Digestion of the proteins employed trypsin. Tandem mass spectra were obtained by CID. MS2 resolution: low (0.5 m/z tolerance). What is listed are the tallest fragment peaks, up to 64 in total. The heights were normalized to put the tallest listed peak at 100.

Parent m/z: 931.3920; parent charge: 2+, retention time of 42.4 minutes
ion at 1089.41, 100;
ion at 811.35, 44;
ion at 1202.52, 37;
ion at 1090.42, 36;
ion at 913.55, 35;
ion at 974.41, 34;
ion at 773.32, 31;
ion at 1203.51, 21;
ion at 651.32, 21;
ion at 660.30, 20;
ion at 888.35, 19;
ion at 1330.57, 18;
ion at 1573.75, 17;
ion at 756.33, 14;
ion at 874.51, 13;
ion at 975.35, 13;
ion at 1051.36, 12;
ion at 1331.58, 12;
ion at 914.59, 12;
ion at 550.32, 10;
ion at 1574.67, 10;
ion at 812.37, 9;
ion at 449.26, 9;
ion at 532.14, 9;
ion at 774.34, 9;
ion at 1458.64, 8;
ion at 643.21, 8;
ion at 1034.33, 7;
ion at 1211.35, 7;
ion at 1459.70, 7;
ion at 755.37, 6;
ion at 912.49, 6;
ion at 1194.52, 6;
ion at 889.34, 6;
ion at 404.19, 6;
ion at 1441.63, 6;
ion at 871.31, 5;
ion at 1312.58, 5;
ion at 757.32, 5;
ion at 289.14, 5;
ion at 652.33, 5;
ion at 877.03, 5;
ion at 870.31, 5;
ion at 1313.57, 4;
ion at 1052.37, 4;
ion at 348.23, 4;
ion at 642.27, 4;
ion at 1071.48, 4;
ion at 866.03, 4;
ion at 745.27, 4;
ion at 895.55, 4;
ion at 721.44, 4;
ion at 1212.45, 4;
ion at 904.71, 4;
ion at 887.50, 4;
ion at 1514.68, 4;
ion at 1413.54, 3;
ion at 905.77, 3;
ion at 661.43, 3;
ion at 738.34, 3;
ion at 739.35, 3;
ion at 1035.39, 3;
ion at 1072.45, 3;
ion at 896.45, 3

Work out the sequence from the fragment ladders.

In neutral form, the 2+ precursor at m/z 931.3920 has a mass of 1860.769 Da.

y ions in order from the C-terminus, measured from water plus a proton (19.018):
y 348.23: +329.21 = residues not identified by this step
y 449.26: +101.03 = T
y 550.32: +101.06 = T
y 651.32: +101.00 = T
y 811.35: +160.03 = C(+57.02)
y 974.41: +163.06 = Y
y 1089.41: +115.00 = D
y 1202.52: +113.11 = L/I
y 1330.57: +128.05 = K/Q
y 1458.64: +128.07 = K/Q
y 1573.75: +115.11 = D
Interval from the last y ion to the full peptide (MH+): 288.03 = possibly C(+57.02) + K/Q

b series, read from the N-terminus, beginning at a proton (1.007):
b2 289.14: +288.13 = possibly C(+57.02) + K/Q
b3 404.19: +115.05 = D
b4 532.14: +127.95 = K/Q
b5 660.30: +128.16 = K/Q
b6 773.32: +113.02 = L/I
b7 888.35: +115.03 = D
b8 1051.36: +163.01 = Y
b9 1211.35: +159.99 = C(+57.02)
b11 1413.54: +202.19 = possibly A + M, or D + S, or T + T
b12 1514.68: +101.14 = T
Last b ion to whole peptide (MH+, less water): 329.09 = residues not identified by this step

Combined: <288.13>D(K/Q)(K/Q)LDYC[+57.0215]TTT<329.21>. These steps give only the mass of each gap. I and L are not distinguished.

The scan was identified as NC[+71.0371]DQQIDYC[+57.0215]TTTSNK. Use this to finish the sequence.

- NC[+71.0371]: calculated 288.089, observed 288.13
- SNK: calculated 329.170, observed 329.21
The peptide's calculated mass is 1860.762 Da.

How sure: highly likely
Peaks accounted for:
- 289.14: b2
- 348.23: y3
- 404.19: b3
- 449.26: y4
- 532.14: b4
- 550.32: y5
- 642.27: b5-H2O
- 643.21: b5-NH3
- 651.32: y6
- 652.33: y6 isotope
- 660.30: b5
- 661.43: b5 isotope
- 745.27: a6
- 755.37: b6-H2O
- 756.33: b6-NH3
- 757.32: b6-NH3 isotope
- 773.32: b6
- 774.34: b6 isotope
- 811.35: y7
- 812.37: y7 isotope
- 870.31: b7-H2O
- 871.31: b7-NH3
- 874.51: y14++
- 888.35: b7
- 889.34: b7 isotope
- 974.41: y8
- 975.35: y8 isotope
- 1034.33: b8-NH3
- 1035.39: b8-NH3 isotope
- 1051.36: b8
- 1052.37: b8 isotope
- 1071.48: y9-H2O
- 1089.41: y9
- 1090.42: y9 isotope
- 1194.52: b9-NH3
- 1202.52: y10
- 1203.51: y10 isotope
- 1211.35: b9
- 1212.45: b9 isotope
- 1330.57: y11
- 1331.58: y11 isotope
- 1413.54: b11
- 1441.63: y12-NH3
- 1458.64: y12
- 1459.70: y12 isotope
- 1514.68: b12
- 1573.75: y13
- 1574.67: y13 isotope